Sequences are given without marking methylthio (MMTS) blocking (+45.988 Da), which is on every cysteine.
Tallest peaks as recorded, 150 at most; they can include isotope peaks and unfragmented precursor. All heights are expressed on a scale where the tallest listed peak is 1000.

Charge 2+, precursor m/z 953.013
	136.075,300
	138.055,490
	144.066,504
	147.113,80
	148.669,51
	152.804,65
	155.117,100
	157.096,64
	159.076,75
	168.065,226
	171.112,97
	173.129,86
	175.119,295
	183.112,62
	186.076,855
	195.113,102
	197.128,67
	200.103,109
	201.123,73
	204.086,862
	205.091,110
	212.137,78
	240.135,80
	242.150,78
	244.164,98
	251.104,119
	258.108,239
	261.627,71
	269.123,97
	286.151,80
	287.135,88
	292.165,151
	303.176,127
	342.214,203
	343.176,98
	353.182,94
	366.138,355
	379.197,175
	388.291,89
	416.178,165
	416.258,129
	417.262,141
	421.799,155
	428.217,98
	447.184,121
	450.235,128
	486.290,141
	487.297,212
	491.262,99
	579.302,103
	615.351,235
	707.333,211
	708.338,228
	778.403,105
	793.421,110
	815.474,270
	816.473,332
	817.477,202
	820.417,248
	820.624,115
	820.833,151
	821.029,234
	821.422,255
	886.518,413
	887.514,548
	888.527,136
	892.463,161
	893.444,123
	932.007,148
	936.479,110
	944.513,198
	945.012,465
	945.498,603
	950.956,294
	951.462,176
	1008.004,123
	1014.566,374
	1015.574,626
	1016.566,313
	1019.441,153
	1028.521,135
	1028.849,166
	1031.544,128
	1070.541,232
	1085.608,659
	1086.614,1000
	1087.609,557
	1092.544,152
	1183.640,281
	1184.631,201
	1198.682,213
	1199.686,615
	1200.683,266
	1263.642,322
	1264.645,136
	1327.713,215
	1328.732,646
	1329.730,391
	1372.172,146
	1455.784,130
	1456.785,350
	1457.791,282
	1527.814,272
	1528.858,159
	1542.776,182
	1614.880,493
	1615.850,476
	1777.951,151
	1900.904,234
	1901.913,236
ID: KYSAQEIAQATVQALQR (almost certain, 99%)
PTMs: none; Calculated mass: 1904.0116 Da; Intensity explained: 20%; Cleavages seen: 14 of 16; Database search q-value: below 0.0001; Precursor neutral mass: 1904.011 Da
Peaks accounted for:
y10: 1085.608
y8: 886.518
y9: 1014.566
Y immonium: 136.075
y1: 175.119
y7: 815.474
b7: 820.417
y5: 615.351
y12: 1327.713
y11: 1198.682
y4: 487.297
b6: 707.333
parent-NH3²⁺: 944.513
b3: 379.197
internal-SAQE: 416.178
b2: 292.165
y13: 1455.784
y3: 416.258
b4: 450.235
y2: 303.176
b15-NH3²⁺: 793.421
internal-SAQ-H2O: 269.123
internal-SAQ: 287.135
y2-NH3: 286.151

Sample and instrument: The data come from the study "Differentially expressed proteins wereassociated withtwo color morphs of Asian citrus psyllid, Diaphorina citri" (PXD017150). Taxonomy: Diaphorina citri. Digestion enzyme: trypsin. Acquisition was done on Q Exactive.